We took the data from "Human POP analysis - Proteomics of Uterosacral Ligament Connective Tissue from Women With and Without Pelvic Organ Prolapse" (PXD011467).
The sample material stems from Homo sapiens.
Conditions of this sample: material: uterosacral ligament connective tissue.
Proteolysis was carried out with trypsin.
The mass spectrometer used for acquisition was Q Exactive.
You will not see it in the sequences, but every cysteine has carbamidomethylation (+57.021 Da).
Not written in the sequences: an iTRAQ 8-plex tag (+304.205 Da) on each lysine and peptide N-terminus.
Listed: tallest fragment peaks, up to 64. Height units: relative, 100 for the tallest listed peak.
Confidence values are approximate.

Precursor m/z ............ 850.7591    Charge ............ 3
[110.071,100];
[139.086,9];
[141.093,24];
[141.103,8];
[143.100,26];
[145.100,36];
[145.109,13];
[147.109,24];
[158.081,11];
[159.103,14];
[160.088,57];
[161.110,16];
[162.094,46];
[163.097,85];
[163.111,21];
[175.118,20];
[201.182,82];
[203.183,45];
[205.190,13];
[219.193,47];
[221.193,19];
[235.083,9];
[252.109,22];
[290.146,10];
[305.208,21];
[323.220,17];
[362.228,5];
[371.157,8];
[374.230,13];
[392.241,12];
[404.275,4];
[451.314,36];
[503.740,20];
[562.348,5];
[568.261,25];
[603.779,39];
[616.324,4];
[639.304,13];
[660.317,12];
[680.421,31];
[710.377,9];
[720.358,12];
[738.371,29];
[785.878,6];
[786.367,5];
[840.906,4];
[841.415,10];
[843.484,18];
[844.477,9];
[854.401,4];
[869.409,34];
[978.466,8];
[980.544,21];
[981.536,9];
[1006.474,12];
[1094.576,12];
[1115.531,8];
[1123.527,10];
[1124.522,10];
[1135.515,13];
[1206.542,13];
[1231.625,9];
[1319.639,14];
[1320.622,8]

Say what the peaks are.
y1 = 451.314; y3 = 680.421; y4 = 843.484; y5 = 980.544; y6 = 1094.576; y7 = 1231.625; y7++ = 616.324; b1 = 392.241; b3 = 639.304; b4 = 738.371; b5 = 869.409; b6 = 1006.474; b6++ = 503.740; b7 = 1135.515; b7++ = 568.261; b8 = 1206.542; b8++ = 603.779; b9 = 1319.639; b9++ = 660.317; b11++ = 785.878; b12++ = 854.401; y2-NH3 = 562.348; b4-H2O = 720.358; a4 = 710.377; a5 = 841.415; H immonium = 110.071

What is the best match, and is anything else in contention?
SCSVMHEALHNHYTQK
Confidence: 0.99
Other contenders: none close